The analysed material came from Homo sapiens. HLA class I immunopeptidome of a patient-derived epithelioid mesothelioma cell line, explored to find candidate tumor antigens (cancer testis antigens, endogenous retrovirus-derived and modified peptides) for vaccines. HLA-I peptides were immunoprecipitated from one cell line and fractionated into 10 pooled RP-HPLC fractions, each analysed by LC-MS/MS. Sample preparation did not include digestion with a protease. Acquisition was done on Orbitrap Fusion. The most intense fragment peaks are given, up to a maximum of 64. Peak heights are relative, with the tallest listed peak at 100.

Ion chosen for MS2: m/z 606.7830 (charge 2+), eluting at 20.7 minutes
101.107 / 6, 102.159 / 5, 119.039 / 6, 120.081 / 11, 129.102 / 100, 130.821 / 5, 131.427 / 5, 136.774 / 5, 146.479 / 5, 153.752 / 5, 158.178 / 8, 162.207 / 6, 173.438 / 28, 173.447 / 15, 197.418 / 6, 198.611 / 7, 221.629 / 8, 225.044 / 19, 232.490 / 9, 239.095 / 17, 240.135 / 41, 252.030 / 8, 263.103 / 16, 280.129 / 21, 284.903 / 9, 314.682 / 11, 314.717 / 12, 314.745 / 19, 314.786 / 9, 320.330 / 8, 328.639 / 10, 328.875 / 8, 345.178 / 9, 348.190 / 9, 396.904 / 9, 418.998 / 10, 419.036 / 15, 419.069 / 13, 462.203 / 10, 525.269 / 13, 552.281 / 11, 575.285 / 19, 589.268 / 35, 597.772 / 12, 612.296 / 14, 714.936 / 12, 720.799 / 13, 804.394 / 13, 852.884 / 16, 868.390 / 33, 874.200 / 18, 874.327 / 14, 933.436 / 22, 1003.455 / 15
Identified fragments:
y(2) +NF 280.129
y(7) 868.390
b(3) +KES 345.178
b(8) 933.436
y(2)-NH3 263.103
y(7)-CH4SO 804.394
b(2)-H2O 240.135
a(1) 101.107
prec-H2O++ 597.772
int PDM(+15.99)TK 589.268
immonium F 120.081
Sequence: KESPDM(+15.99)TKNF - weak, 60%
Measured neutral mass: 1211.551 Da